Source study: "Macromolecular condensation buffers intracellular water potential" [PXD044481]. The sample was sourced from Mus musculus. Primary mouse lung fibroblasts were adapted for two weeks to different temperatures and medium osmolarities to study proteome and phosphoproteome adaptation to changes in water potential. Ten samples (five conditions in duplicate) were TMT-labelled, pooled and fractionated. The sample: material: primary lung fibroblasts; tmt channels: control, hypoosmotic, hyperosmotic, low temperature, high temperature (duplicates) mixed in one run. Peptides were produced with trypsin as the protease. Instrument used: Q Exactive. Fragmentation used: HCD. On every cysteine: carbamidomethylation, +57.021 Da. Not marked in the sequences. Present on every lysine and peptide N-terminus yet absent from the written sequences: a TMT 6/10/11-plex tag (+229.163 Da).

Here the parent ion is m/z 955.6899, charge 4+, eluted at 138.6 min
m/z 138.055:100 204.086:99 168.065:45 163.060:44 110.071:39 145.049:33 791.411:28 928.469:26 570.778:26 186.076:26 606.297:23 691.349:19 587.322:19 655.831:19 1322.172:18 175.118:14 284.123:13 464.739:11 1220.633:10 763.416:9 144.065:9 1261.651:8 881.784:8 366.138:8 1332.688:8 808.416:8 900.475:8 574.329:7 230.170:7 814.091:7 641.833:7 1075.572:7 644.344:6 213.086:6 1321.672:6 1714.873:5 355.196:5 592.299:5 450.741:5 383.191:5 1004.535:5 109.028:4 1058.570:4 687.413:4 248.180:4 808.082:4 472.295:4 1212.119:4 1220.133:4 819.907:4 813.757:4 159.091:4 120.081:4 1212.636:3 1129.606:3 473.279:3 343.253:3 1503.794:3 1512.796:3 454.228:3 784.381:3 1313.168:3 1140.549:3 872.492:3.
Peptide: LEDGFHPDAVAWAN[Glycan:HexNAc2Hex6]LTNAIR isolated at M+2
Confidence: 0.90
Elemental formula: C159[13C]4H254N31[15N]O72; Monoisotopic mass: 3816.7302 Da; Share of listed intensity explained: 79%; Backbone bonds with an ion: 16 of 19; Precursor neutral mass: 3818.730 Da (M+2 peak); Order taken from the database: P7-D8, N17-I19
Ions assigned: 110.071 imm(H); 120.081 imm(F); 138.055 ox HexNAc fragment; 144.065 ox HexNAc fragment; 159.091 imm(W); 168.065 ox HexNAc-2H2O; 175.118 y(1); 186.076 ox HexNAc-H2O; 204.086 ox HexNAc; 213.086 int PD; 230.170 cleaved tag; 284.123 int PDA; 343.253 b(1); 366.138 ox HexHexNAc; 383.191 int PDAV; 454.228 int PDAVA; 464.739 b(6)++; 472.295 b(2); 473.279 y(4); 570.778 b(8)++; 574.329 y(5); 587.322 b(3); 606.297 b(9)++; 644.344 b(4); 655.831 b(10)++; 687.413 y(6); 691.349 b(11)++; 763.416 a(5); 784.381 b(12)++; 791.411 b(5); 813.757 Y0+++; 814.091 Y0+++ iso1; 819.907 b(13)++; 872.492 y(8); 900.475 a(6); 928.469 b(6); 1058.570 y(9); 1129.606 y(10); 1140.549 b(8); 1220.133 Y0++; 1220.633 Y0++ iso1; 1321.672 Y1++; 1322.172 Y1++ iso1